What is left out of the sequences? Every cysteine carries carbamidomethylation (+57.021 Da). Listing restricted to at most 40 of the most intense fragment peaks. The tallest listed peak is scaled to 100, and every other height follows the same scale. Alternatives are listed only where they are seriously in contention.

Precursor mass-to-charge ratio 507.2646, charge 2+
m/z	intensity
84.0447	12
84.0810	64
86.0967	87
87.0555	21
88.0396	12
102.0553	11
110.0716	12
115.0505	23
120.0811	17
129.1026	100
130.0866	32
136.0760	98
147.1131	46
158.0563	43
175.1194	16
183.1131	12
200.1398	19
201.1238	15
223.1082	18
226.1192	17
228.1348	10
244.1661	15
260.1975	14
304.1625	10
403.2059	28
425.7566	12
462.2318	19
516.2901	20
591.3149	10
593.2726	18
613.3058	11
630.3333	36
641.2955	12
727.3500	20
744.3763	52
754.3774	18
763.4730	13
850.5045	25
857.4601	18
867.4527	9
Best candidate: [Acetyl]-NLNNINRN
Assignment confidence: 0.90
Next best: -
Mods: acetylation on the N-terminus; Chemical formula: C40H68N16O15; Share of listed intensity explained: 30%; Cleavages seen: 5 of 7; Order not fixed by the main ion series: N6-N8
Ions assigned:
84.0447	12	none
84.0810	64	none
86.0967	87	immonium L/I
87.0555	21	immonium N
88.0396	12	none
102.0553	11	none
110.0716	12	none
115.0505	23	y1-H2O+
120.0811	17	none
129.1026	100	none
130.0866	32	none
136.0760	98	none
147.1131	46	none
158.0563	43	none
175.1194	16	none
183.1131	12	none
200.1398	19	none
201.1238	15	none
223.1082	18	none
226.1192	17	none
228.1348	10	none
244.1661	15	none
260.1975	14	none
304.1625	10	none
403.2059	28	y3+
425.7566	12	none
462.2318	19	none
516.2901	20	y4+
591.3149	10	none
593.2726	18	none
613.3058	11	y5-NH3+
630.3333	36	y5+
641.2955	12	none
727.3500	20	y6-NH3+
744.3763	52	y6+
754.3774	18	none
763.4730	13	none
850.5045	25	none
857.4601	18	y7+
867.4527	9	none

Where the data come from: The material is from Borreliella burgdorferi. Experimental condition: run type: fraction series; strain: B31-5A4; extract: total proteome, high pH reversed-phase fractionation; fraction: fraction 10.